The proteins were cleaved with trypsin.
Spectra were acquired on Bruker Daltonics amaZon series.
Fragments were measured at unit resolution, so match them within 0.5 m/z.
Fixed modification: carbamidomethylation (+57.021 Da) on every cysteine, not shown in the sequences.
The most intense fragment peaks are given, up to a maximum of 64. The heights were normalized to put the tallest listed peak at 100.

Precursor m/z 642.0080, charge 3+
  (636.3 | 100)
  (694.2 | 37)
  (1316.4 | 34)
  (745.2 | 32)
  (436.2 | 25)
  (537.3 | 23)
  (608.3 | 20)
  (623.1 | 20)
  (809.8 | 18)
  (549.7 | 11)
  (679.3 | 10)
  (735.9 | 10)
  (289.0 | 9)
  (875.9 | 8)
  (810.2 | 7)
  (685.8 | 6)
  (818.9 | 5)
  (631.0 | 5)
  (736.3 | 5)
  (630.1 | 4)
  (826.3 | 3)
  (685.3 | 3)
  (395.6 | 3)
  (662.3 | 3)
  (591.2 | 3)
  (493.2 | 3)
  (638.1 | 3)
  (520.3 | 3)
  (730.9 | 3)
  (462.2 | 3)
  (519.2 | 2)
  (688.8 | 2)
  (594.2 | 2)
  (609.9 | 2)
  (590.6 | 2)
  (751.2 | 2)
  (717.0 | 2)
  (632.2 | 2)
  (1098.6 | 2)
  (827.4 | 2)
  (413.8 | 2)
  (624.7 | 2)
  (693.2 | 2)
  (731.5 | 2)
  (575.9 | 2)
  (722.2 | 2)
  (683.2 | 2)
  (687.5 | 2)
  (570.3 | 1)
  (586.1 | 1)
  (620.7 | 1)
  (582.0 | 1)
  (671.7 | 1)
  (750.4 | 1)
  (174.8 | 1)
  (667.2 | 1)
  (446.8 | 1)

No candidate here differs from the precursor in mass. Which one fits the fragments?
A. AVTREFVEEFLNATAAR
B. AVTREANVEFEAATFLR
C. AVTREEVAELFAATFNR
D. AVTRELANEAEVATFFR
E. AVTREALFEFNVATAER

Option C, AVTREEVAELFAATFNR.

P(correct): 99%
Peak annotations: 289.0 is y2; 436.2 is y3; 537.3 is y4; 608.3 is y5; 679.3 is y6; 826.3 is y7; 493.2 is b9^2; 1098.6 is b10; 549.7 is b10^2; 623.1 is b11^2; 1316.4 is b12; 694.2 is b13^2; 745.2 is b14^2; 875.9 is b16^2; 519.2 is y4-18; 520.3 is y4-17; 591.2 is y5-17; 662.3 is y6-17; 685.3 is b13-18^2; 735.9 is b14-18^2; 809.8 is b15-17^2 or b15-18^2; 636.3 is parent-18^3; 827.4 is y7 M+1